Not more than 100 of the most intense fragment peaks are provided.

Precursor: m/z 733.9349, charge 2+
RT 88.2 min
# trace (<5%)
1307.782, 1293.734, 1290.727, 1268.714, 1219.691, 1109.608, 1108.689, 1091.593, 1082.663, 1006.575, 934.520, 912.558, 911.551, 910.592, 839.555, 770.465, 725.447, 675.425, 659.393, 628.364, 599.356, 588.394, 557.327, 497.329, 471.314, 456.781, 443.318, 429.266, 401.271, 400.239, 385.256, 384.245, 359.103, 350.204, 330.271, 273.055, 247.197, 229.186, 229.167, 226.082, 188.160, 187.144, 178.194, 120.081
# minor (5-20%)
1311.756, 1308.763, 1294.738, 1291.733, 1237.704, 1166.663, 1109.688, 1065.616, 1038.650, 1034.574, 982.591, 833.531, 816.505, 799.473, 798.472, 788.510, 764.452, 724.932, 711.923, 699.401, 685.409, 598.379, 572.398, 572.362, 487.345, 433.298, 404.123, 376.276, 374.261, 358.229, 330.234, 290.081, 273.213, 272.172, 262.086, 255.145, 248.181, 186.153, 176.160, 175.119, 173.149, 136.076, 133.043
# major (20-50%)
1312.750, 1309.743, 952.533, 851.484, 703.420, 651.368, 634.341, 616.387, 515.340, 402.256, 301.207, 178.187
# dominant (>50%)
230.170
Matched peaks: y1 +K[+229.1629] (376.276), y2 +G (433.298), y3 +W[+31.9898] (651.368), y4 +L (764.452), y5 +S (851.484), y6 +T (952.533), y7 +I (1065.616), y8 +T (1166.663), b1 +[+229.1629]-A (301.207), b2 +T (402.256), b3 +I (515.340), b4 +T (616.387), b5 +S (703.420), b6 +L (816.505), b7 +W[+31.9898] (1034.574), b8 +G (1091.593), y3-NH3 (634.341), y6-H2O (934.520), b2-H2O (384.245), b3-H2O (497.329), b4-H2O (598.379), b5-H2O (685.409), a1 (273.213), a2 (374.261), a3 (487.345), a4 (588.394), a5 (675.425), a6 (788.510), a7 (1006.575), precursor-H2O^2 (724.932), intact tag (230.170)
Best candidate: [+229.1629]-ATITSLW[+31.9898]GK[+229.1629] [90%]
Elemental formula: C61[13C]8H113N13[15N]2O19; Theoretical neutral mass: 1465.8546 Da; Share of listed intensity explained: 56%; Bond coverage: 8 of 8; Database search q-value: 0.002; Observed mass: 1465.855 Da

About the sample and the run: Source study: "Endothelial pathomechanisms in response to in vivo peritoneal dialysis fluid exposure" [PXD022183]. Species of origin: Homo sapiens. Micro-dissected arteriolar rings lysed in urea/thiourea/CHAPS buffer, FASP tryptic digestion, TMT 10-plex labelling, pooled, high-pH reverse-phase offline fractionation, low-pH nano-LC-MS/MS with data-dependent top-15 HCD on Orbitrap. Peptides were produced with trypsin as the protease. MS instrument: Q Exactive | fragmentation: HCD.